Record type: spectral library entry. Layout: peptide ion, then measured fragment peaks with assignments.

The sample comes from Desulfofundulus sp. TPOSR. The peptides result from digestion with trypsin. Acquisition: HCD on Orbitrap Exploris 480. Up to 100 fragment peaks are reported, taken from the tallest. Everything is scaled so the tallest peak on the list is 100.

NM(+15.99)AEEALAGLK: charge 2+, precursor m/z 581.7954
102.056	10	imm E
110.072	6	?
120.082	9	?
129.103	24	y1-H2O+
130.087	6	y1-NH3+
136.077	7	?
143.119	12	?
147.114	17	y1+
153.066	5	?
157.134	28	?
159.077	4	?
166.087	3	?
170.093	30	?
171.114	5	?
173.094	6	?
175.120	13	?
181.062	37	?
182.070	10	?
185.129	27	?
193.062	15	?
198.089	17	b2-CH4SO+
199.182	5	?
201.088	7	?
207.079	3	?
229.157	5	?
235.074	4	?
245.062	14	b2-NH3+
258.111	6	?
262.087	61	b2+
267.115	5	?
269.127	7	b3-CH4SO+
271.078	3	?
276.172	3	?
299.072	7	?
317.219	23	y3+
333.126	8	b3+
338.185	8	?
353.233	4	?
364.115	4	?
371.194	5	?
381.142	4	?
385.218	5	?
388.257	23	y4+
401.172	4	int. AEEA
417.237	4	?
434.249	5	?
437.251	4	?
462.168	4	b4+
462.284	7	?
475.261	4	?
482.276	3	?
492.773	6	?
501.343	17	y5+
511.766	4	?
516.258	8	y10-NH3++
517.253	5	?
520.276	6	?
523.770	12	?
524.285	4	?
531.771	7	?
532.278	10	?
532.770	23	?
541.286	18	?
543.639	4	?
548.316	5	?
549.794	12	parent-CH4SO++
550.303	6	?
551.298	16	?
553.349	50	?
564.769	5	?
567.359	4	?
572.381	24	y6+
619.298	5	?
624.399	6	?
642.309	6	?
643.304	5	?
680.340	30	?
683.414	4	y7-H2O+
692.921	5	?
701.426	43	y7+
730.333	5	?
755.393	4	?
757.445	6	?
765.412	6	?
793.427	11	?
812.461	12	y8-H2O+
830.467	67	y8+
850.446	50	?
850.640	5	?
861.396	3	?
862.410	4	?
866.497	4	?
867.488	4	?
883.492	6	y9-H2O+
901.505	100	y9+
901.731	5	?
911.486	3	?
961.478	9	?
979.487	49	?
1050.529	28	?
Certainty: 99%

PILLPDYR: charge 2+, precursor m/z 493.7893
120.081	2	?
129.102	2	?
136.076	5	imm Y
158.093	1	y1-NH3+
175.120	8	y1+
183.150	90	a2+
199.181	3	int. IL-CO
211.145	52	b2+
213.089	2	int. PD
227.176	4	int. IL
233.129	10	?
261.123	2	?
275.636	2	y4++
321.156	3	y2-NH3+
324.229	35	b3+
338.183	81	y2+
376.151	1	int. PDY
409.319	4	a4+
436.184	1	y3-NH3+
437.315	5	b4+
453.212	1	y3+
490.231	1	?
526.337	3	?
533.237	9	y4-NH3+
550.263	41	y4+
570.337	3	?
581.851	2	?
582.878	2	?
611.389	58	?
616.821	2	?
646.324	2	y5-NH3+
652.445	2	?
663.348	31	y5+
692.921	72	?
711.420	1	?
769.434	1	?
776.432	100	y6+
780.476	4	?
815.504	2	?
888.440	2	?
889.518	25	y7+
934.571	1	?
Certainty: 99%

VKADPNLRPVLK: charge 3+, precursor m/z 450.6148
101.071	8	?
101.108	2	imm K
120.081	13	?
129.085	2	?
129.103	100	y1-H2O+
130.066	4	?
130.087	16	y1-NH3+
136.076	3	?
147.077	2	?
147.113	20	y1+
157.135	4	?
159.093	4	?
171.150	28	?
171.168	2	?
175.120	5	?
185.129	6	?
185.166	2	?
186.125	4	?
195.114	2	?
197.105	2	?
199.144	8	?
201.125	5	?
212.105	2	?
228.172	2	b2+
232.142	6	?
235.108	3	?
240.136	4	?
242.151	4	?
244.094	3	?
244.126	3	?
256.167	3	?
257.169	5	?
258.146	6	?
260.199	3	y2+
263.105	4	?
275.175	5	?
313.190	2	?
315.169	3	?
329.158	18	?
345.226	7	?
353.220	2	?
388.258	5	?
410.220	5	?
411.917	10	?
415.208	6	?
417.593	6	y11+++
424.217	8	?
444.898	4	?
458.310	10	?
460.295	3	y8-NH3++
468.805	40	y8++
472.728	2	?
473.218	2	?
474.269	5	?
481.729	25	?
486.256	2	?
487.240	2	?
502.767	2	?
503.283	10	?
511.276	4	?
515.243	5	?
524.273	15	?
526.319	4	y9++
536.752	4	?
538.273	7	?
544.266	4	?
546.789	6	?
561.838	21	y10++
572.261	28	?
573.352	3	?
587.353	8	?
588.331	3	?
589.286	9	?
611.314	2	?
612.421	3	y5+
625.886	9	y11++
633.328	3	?
644.376	4	?
650.351	15	?
666.391	2	?
677.412	3	?
684.367	5	?
700.356	11	?
701.397	55	?
712.359	2	?
715.410	10	?
725.497	2	?
786.455	5	?
790.498	5	?
800.465	7	?
811.401	3	?
835.482	3	?
839.553	2	y7+
847.457	2	?
936.599	7	y8+
937.617	4	?
944.435	2	?
962.456	5	?
976.556	3	?
1073.486	3	?
Certainty: 99%